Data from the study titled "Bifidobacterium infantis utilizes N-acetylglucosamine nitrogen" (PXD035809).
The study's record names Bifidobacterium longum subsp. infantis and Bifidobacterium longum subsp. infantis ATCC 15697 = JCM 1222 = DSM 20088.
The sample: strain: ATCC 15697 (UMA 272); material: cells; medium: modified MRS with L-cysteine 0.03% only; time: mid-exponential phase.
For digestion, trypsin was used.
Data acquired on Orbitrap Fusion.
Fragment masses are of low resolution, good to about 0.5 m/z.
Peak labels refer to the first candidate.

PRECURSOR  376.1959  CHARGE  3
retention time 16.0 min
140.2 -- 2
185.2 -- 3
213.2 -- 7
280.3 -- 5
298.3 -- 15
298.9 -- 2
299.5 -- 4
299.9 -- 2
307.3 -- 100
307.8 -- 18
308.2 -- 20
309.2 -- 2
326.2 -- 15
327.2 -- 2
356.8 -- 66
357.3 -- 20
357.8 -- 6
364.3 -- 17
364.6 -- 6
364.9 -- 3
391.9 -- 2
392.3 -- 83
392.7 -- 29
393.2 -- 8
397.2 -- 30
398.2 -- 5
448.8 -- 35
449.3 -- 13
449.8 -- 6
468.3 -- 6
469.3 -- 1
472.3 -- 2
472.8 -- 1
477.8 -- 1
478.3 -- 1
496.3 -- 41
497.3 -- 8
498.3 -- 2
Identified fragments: 307.3 [y5++], 356.8 [y6++ +V], 392.3 [y7++ +A], 448.8 [y8++ +L], 298.3 [y5-H2O++], 326.2 [b3-H2O], 397.2 [b4-H2O], 398.2 [b4-H2O M+1]
Possible identities:
1. ETLAVEEAHK, probability 90%
Modifications: none
Matched intensity: 59%
Bond coverage: 4 of 9
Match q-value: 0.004
Source protein: Small ribosomal subunit protein uS2 (rpsB, B7GQR8)
Location: 170-179
Species: Bifidobacterium longum
Residues whose order the peaks leave open: E1-T2, E6-K10